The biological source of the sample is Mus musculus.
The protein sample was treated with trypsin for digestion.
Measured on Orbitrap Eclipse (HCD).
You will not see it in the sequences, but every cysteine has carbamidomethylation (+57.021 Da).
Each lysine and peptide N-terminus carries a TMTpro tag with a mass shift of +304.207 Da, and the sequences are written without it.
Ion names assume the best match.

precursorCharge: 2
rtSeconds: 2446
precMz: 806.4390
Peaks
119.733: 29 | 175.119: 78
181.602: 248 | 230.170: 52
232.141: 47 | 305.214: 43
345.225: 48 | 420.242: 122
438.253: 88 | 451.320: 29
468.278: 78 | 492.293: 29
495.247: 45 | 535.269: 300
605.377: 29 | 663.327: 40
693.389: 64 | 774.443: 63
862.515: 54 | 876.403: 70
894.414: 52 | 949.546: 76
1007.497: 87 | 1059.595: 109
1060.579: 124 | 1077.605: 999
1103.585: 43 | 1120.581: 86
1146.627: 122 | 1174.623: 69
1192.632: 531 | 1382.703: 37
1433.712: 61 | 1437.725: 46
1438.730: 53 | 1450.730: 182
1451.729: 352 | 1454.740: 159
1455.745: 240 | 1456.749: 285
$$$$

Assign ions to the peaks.
175.119 = y(1) | 232.141 = y(2) | 345.225 = y(3) | 492.293 = y(4) | 605.377 = y(5) | 862.515 = y(8) | 949.546 = y(9) | 1077.605 = y(10) | 1192.632 = y(11) | 420.242 = b(1) | 535.269 = b(2) | 663.327 = b(3) | 894.414 = b(6) | 1007.497 = b(7) | 1120.581 = b(8) | 1059.595 = y(10)-H2O | 1060.579 = y(10)-NH3 | 1174.623 = y(11)-H2O | 876.403 = b(6)-H2O | 305.214 = tag ion

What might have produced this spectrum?
DN(+0.98)QSGSLLFIGR
Confidence: confident